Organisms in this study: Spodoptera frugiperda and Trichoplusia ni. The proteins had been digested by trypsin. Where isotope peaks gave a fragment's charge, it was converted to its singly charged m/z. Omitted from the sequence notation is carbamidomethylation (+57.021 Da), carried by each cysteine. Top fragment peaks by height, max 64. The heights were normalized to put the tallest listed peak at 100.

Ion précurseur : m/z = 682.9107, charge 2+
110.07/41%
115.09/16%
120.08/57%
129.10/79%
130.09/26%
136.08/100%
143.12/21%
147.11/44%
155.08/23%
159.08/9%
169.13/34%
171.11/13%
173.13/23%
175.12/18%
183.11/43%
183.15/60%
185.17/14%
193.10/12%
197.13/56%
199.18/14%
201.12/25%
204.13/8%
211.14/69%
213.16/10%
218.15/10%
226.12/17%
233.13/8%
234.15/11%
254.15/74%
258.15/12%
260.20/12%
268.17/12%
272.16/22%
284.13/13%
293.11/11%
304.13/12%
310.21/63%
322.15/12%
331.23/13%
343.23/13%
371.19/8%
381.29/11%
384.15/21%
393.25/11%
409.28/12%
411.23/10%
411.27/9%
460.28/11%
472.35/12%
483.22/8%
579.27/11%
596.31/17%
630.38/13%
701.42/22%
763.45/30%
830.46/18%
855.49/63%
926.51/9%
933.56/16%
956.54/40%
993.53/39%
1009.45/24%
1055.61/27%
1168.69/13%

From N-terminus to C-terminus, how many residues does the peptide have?
A total of 13 residues.

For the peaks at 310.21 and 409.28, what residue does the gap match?
A residue mass of 99.07, that of valine (V), matches the observed gap of 99.07.

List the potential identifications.
* VPLVTPNGDVLIK 99%

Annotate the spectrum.
129.10 y1-H2O, 310.21 b3, 855.49 y8, 197.13 b2, 147.11 y1, 956.54 y9, 169.13 a2, 1055.61 y10, 130.09 y1-NH3, 384.15 PNGD internal, 596.31 PNGDVL internal, 1168.69 y11, 409.28 b4, 472.35 y4, 260.20 y2, 381.29 a4, 483.22 PNGDV internal

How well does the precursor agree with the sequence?
From the calculated m/z, 682.9110, an error of -0.5 ppm follows.

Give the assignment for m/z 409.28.
m/z 409.28 is identified as b4, representing the first 4 residues (VPLV), charge 1+.